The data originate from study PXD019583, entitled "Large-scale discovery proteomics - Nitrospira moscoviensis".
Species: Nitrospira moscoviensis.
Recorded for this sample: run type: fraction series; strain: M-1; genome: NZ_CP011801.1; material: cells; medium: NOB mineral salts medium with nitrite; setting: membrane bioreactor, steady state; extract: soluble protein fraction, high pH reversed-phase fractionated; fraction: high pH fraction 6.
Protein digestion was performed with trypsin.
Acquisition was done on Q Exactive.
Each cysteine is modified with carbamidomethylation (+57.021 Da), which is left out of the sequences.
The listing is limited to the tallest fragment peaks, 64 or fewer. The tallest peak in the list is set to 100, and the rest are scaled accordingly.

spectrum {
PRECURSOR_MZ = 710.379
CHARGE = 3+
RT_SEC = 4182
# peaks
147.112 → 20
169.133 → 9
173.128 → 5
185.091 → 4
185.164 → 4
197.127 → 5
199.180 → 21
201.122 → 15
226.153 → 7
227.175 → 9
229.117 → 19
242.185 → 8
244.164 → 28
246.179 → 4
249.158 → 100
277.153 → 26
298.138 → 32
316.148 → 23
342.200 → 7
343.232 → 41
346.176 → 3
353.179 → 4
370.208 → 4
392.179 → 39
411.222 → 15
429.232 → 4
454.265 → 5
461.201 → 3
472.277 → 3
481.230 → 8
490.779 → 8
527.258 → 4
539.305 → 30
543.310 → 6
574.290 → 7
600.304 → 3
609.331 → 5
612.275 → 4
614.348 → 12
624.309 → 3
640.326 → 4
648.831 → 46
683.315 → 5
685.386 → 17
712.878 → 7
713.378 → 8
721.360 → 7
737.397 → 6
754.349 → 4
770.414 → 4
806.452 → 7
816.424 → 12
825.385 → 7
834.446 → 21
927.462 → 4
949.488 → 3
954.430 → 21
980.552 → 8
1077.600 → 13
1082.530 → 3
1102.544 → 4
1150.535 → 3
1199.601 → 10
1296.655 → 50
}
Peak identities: 147.112 -> y1 +K | 246.179 -> y2 +V | 343.232 -> y3 +P | 472.277 -> y4 +E | 543.310 -> y5 +A | 614.348 -> y6 +A | 685.386 -> y7 +A | 816.424 -> y8 +M | 1102.544 -> y11 +SAQ | 1199.601 -> y12 +P | 600.304 -> y12++ | 1296.655 -> y13 +P | 648.831 -> y13++ | 712.878 -> y14++ +K | 277.153 -> b2 +YL | 392.179 -> b3 +D | 454.265 -> y4-H2O | 927.462 -> y9-NH3 | 249.158 -> a2 | 169.133 -> int. PV-CO | 173.128 -> int. LS-CO | 185.091 -> int. PS | 197.127 -> int. PV | 201.122 -> int. LS | 226.153 -> int. KP | 229.117 -> int. LD | 242.185 -> int. IK | 298.138 -> int. AEP | 316.148 -> int. DLS | 353.179 -> int. PPSA | 429.232 -> int. LDLS | 612.275 -> int. PPSAQM | 713.378 -> y14++ isotope
Interpretation: YLDLSIKPPSAQMAAAEPVK (99%)
Modified residues: none
Chemical formula: C96H157N23O29S
Share of listed intensity explained: 67%
Backbone bonds with an ion: 14 of 19
Organism: Nitrospira moscoviensis
Measured neutral mass: 2128.115 Da
Apparently also in the isolation window: LLDPPLHEFLPK (2+, m/z 709.90): 227.175 -> b2 | 244.164 -> y2 | 342.200 -> b3 | 770.414 -> y6 | 980.552 -> y8 | 1077.600 -> y9